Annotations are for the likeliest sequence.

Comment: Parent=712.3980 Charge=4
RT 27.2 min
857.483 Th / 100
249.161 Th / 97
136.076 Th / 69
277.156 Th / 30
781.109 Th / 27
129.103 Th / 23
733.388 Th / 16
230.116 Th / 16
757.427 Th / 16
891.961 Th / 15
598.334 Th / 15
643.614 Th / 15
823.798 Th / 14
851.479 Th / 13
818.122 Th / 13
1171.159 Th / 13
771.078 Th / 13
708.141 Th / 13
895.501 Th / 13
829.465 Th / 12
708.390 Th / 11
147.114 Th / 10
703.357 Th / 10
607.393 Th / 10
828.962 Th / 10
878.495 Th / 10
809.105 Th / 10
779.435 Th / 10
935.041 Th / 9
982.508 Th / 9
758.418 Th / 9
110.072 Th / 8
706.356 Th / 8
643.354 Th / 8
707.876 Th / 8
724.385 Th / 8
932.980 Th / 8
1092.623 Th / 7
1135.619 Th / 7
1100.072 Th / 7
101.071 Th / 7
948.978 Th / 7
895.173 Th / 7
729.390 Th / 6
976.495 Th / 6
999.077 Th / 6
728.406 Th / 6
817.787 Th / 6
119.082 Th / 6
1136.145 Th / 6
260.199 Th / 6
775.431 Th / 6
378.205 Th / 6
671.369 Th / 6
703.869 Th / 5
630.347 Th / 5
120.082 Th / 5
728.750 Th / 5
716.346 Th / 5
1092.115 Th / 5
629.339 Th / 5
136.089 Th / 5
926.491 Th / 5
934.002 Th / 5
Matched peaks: 147.114 is y1, 260.199 is y2, 607.393 is y5, 1092.623 is y9, 779.435 is y13^2, 828.962 is y14^2, 878.495 is y15^2, 935.041 is y16^2, 999.077 is y17^2, 1092.115 is y19^2, 728.406 is y19^3, 1135.619 is y20^2, 757.427 is y20^3, 1171.159 is y21^2, 781.109 is y21^3, 823.798 is y22^3, 857.483 is y23^3, 895.173 is y24^3, 277.156 is b2, 378.205 is b3, 129.103 is y1-H2O, 703.357 is b7-H2O, 249.161 is a2, 708.141 is precursor-NH3^4, 230.116 is internal TQ, 101.071 is Q immonium, 110.072 is H immonium, 136.076 is Y immonium, 708.390 is precursor-NH3^4 13C, 829.465 is y14^2 13C, 895.501 is y24^3 13C
Proposed sequence: YITQASGEKLVVHQLSRDDVPHLLK 99%
Theoretical neutral mass: 2845.5450 Da
Explained intensity: 68%
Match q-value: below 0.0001
From protein: Uncharacterized protein (DEACI_1604, A0A8S0WXG5)
Observed mass: 2845.563 Da
Residues whose order the peaks leave open: G7-E8, H13-S16, R17-V20, P21-L23

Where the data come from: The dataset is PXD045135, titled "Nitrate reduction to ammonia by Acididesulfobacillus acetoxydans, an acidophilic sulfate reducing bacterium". The sample was sourced from Acididesulfobacillus acetoxydans. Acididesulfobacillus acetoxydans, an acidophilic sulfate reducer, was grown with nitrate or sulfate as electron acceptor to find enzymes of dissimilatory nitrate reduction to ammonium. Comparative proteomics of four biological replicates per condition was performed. Sample details: strain: DSM 29876; material: cells; medium: anoxic basal medium with glycerol and yeast extract; time: mid-exponential phase; treatment: sulfate as electron acceptor (20 mM sulfate). Protein cleavage by trypsin. Recorded with HCD fragmentation (instrument: Orbitrap Exploris 480).